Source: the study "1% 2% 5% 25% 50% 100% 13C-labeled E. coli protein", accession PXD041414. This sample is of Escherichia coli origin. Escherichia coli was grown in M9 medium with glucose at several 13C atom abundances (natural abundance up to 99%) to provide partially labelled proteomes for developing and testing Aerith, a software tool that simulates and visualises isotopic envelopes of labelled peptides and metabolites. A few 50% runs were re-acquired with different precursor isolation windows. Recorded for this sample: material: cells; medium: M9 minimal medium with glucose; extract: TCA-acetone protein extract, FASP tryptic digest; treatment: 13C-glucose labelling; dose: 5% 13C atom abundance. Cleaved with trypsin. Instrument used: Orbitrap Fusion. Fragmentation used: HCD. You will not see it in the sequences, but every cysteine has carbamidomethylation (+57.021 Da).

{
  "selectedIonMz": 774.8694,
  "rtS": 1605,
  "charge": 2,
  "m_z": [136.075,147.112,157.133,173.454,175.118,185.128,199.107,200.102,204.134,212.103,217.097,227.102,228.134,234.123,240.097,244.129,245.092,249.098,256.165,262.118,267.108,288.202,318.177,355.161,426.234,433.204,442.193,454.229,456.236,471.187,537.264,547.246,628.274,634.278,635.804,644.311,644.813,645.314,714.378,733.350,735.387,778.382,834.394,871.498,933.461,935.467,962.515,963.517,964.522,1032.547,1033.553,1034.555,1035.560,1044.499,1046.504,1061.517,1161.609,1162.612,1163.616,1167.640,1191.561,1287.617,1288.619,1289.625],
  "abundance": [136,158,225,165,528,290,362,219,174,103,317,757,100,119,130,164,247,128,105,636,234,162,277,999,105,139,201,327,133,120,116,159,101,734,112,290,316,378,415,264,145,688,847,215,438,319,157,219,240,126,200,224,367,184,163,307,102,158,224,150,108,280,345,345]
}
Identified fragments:
m/z 147.11: y1
m/z 204.13: y2
m/z 318.18: y3
m/z 433.20: y4
m/z 547.25: y5
m/z 634.28: y6
m/z 733.35: y7
m/z 834.39: y8
m/z 933.46: y9
m/z 1061.52: y10
m/z 1287.62: y12
m/z 644.31: y12^2+
m/z 262.12: b2
m/z 1044.50: y10-17
m/z 635.80: y12-17^2+
m/z 245.09: b2-17
m/z 471.19: b4-17
m/z 234.12: a2
m/z 355.16: internal-PEQ
m/z 454.23: internal-PEQV
m/z 644.81: y12^2+ isotope
m/z 645.31: y12^2+ 2nd isotope
m/z 1288.62: y12 isotope
m/z 1289.63: y12 2nd isotope
Sequence: FNPEQVTVSNDNGK (secure, 99%)
Formula: C65H101N19O25 | Theoretical neutral mass: 1547.7216 Da | Share of listed intensity explained: 48% | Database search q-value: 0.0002 | From protein: Nicotinate phosphoribosyltransferase (pncB, Q8XDE8) | Organism: Escherichia coli | Neutral mass: 1547.724 Da | Order not fixed by the main ion series: F1-N2, P3-E4